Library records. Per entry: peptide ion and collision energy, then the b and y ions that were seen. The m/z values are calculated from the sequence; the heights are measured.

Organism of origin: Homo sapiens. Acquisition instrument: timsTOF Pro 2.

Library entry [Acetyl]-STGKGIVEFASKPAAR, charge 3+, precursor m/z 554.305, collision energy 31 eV
315.190; 11 y(6)(2+)
317.193; 3 y(3)
414.246; 100 y(4)
424.243; 12 y(8)(2+)
488.764; 6 y(9)(2+)
538.298; 17 y(10)(2+)
542.341; 28 y(5)
594.840; 9 y(11)(2+)
623.351; 17 y(12)(2+)
629.373; 59 y(6)
685.388; 3 b(7)
687.399; 19 y(13)(2+)
700.410; 19 y(7)
715.909; 11 y(14)(2+)
847.478; 15 y(8)
976.521; 10 y(9)
1075.589; 3 y(10)

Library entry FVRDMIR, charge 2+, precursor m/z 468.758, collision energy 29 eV
247.144; 12 b(2)
288.203; 14 y(2)
403.245; 15 b(3)
419.243; 100 y(3)
518.272; 68 b(4)
534.270; 71 y(4)
649.313; 37 b(5)
690.372; 14 y(5)
762.397; 33 b(6)
789.440; 5 y(6)

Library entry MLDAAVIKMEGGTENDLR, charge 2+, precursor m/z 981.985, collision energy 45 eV
245.132; 100 b(2)
288.203; 79 y(2)
360.159; 39 b(3)
502.233; 75 b(5)
601.301; 84 b(6)
861.406; 30 y(8)
990.449; 15 y(9)
1121.489; 31 y(10)
1249.584; 48 y(11)
1461.737; 31 y(13)
1532.774; 31 y(14)
1675.767; 58 b(16)